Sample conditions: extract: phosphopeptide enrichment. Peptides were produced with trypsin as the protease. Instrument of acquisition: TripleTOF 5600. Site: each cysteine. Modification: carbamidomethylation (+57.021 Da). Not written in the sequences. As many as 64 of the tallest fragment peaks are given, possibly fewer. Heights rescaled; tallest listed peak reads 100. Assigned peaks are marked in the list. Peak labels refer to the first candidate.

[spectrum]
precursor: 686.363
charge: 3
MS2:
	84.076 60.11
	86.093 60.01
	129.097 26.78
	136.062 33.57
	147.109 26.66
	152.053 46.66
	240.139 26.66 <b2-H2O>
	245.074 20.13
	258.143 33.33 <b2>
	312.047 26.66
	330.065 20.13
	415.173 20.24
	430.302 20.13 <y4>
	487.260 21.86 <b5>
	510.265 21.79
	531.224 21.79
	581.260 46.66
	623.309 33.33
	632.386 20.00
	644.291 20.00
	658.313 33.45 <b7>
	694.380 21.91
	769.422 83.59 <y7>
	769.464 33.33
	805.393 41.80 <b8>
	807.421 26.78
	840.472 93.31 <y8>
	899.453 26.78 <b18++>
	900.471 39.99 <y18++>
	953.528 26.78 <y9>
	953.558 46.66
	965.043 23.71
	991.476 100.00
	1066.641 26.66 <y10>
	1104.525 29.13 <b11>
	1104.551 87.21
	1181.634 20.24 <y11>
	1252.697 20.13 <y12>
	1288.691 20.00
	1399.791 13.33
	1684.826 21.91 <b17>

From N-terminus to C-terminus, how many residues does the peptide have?
20 residues in total.

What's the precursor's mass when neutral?
M = (m/z − 1.00728) × 3 = 2056.067 Da.

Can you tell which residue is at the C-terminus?
Lysine, symbol K.

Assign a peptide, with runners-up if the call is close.
KEASAGNFADLLAHSDGLIK [0.99]

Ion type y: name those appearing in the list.
y4, y7, y8, y9, y10, y11, y12 and y18.